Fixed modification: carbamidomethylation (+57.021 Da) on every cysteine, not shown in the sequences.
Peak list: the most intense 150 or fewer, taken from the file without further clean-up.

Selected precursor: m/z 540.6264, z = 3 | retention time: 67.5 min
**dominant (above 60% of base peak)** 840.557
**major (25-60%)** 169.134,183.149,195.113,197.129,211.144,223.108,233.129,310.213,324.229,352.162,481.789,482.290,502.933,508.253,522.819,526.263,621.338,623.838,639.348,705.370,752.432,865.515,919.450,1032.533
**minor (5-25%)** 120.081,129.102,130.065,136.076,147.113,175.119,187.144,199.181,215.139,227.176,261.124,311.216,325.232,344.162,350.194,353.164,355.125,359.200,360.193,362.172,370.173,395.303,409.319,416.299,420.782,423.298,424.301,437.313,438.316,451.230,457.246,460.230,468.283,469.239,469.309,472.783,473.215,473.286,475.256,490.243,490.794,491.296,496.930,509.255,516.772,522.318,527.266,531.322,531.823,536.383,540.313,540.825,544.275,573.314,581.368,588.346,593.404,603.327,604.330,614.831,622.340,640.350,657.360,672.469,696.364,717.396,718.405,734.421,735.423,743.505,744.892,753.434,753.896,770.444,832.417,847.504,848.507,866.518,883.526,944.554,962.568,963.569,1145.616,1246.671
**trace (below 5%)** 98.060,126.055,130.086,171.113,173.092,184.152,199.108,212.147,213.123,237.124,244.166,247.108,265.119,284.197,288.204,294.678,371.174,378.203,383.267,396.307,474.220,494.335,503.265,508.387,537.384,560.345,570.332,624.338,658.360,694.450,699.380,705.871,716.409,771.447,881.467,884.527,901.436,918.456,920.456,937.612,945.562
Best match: LPYTLLSDEGN(deam)KIR
Certainty: confident
Molecular formula: C72H118N18O24
Theoretical neutral mass: 1618.8566 Da
Stretches of unproven order: none
Fragment matches: 919.450 (y(8)) | 211.144 (b(2)) | 183.149 (a(2)) | 508.253 (y(9)-NH3^2+) | 623.838 (y(11)^2+) | 502.933 (y(13)^3+) | 705.370 (y(12)^2+) | 1032.533 (b(9)) | 516.772 (y(9)^2+) | 588.346 (b(5)) | 717.396 (y(6)) | 832.417 (y(7)) | 573.314 (y(10)^2+) | 753.896 (y(13)^2+) | 531.322 (y(4)) | 136.076 (Imm-Y) | 460.230 (y(8)^2+) | 350.194 (y(6)-H2O^2+) | 362.172 (internal PYT) | 1145.616 (y(10)) | 770.444 (b(7)-H2O) | 416.299 (y(3)) | 175.119 (y(1)) | 359.200 (y(6)^2+) | 360.193 (internal YTL-H2O) | 718.405 (y(6) M+1) | 475.256 (b(4)) | 696.364 (y(12)-H2O^2+) | 1246.671 (y(11)) | 457.246 (b(4)-H2O) | 614.831 (y(11)-H2O^2+) | 344.162 (internal PYT-H2O) | 744.892 (y(13)-H2O^2+) | 294.678 (y(5)^2+) | 288.204 (y(2)) | 771.447 (b(7)-H2O M+1) | 920.456 (y(8) M+1) | 212.147 (b(2) M+1) | 624.338 (y(11)^2+ M+1) | 570.332 (b(5)-H2O) | 705.871 (y(12)^2+ M+1) | 503.265 (y(13)^3+ M+1) | 901.436 (y(8)-H2O) | 699.380 (y(6)-H2O) | 560.345 (a(5)) | 378.203 (internal YTL) | 184.152 (a(2) M+1)

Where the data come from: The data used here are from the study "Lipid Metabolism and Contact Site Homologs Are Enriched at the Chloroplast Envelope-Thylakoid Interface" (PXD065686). Sample organism: Lathyrus oleraceus. Recorded for this sample: material: chloroplast membrane fraction; extract: sucrose gradient membrane fraction, in-gel tryptic digest. The digestion used trypsin. For these measurements the instrument was Orbitrap Eclipse.